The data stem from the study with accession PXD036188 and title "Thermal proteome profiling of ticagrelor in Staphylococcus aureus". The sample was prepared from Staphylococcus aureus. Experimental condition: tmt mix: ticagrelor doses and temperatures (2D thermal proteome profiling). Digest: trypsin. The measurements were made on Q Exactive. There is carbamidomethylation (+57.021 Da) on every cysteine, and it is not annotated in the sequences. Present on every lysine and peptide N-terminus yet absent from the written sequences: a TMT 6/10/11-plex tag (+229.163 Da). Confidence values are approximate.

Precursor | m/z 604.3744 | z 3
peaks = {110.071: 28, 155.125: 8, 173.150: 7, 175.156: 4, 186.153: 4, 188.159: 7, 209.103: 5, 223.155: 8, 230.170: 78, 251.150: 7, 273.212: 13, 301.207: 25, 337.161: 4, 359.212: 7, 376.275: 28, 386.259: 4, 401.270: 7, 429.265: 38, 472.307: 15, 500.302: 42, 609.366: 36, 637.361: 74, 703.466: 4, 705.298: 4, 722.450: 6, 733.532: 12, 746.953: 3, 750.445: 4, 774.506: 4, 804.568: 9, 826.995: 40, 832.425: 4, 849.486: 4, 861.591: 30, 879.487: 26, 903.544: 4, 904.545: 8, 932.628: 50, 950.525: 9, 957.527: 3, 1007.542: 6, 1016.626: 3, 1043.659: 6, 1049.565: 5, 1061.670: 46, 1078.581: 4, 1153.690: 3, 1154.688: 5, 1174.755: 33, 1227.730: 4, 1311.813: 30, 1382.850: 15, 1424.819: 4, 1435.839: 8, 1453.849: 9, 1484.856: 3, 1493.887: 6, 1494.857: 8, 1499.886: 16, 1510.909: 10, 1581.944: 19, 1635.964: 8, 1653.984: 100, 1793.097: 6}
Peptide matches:
#1 AQAHIEAGAKK - 99%
Mods: only the fixed ones | Chemical formula: C72[13C]12H142N19[15N]3O21 | Monoisotopic mass: 1810.1034 Da | Precursor mass error: -1.1 ppm | Explained intensity: 70% | Backbone bonds with an ion: 10 of 10 | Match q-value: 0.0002 | Residues whose order the peaks leave open: none
Identified fragments:
* 376.275 = y_1
* 733.532 = y_2
* 804.568 = y_3
* 861.591 = y_4
* 932.628 = y_5
* 1061.670 = y_6
* 1174.755 = y_7
* 1311.813 = y_8
* 1382.850 = y_9
* 1510.909 = y_10
* 301.207 = b_1
* 429.265 = b_2
* 500.302 = b_3
* 637.361 = b_4
* 750.445 = b_5
* 879.487 = b_6
* 950.525 = b_7
* 1007.542 = b_8
* 1078.581 = b_9
* 1435.839 = b_10
* 1043.659 = y_6-H2O
* 1493.887 = y_10-NH3
* 746.953 = y_10-H2O++
* 273.212 = a_1
* 401.270 = a_2
* 472.307 = a_3
* 609.366 = a_4
* 722.450 = a_5
* 209.103 = internal AH
* 223.155 = internal HI-CO
* 251.150 = internal HI
* 337.161 = internal QAH
* 110.071 = H immonium
* 230.170 = cleaved tag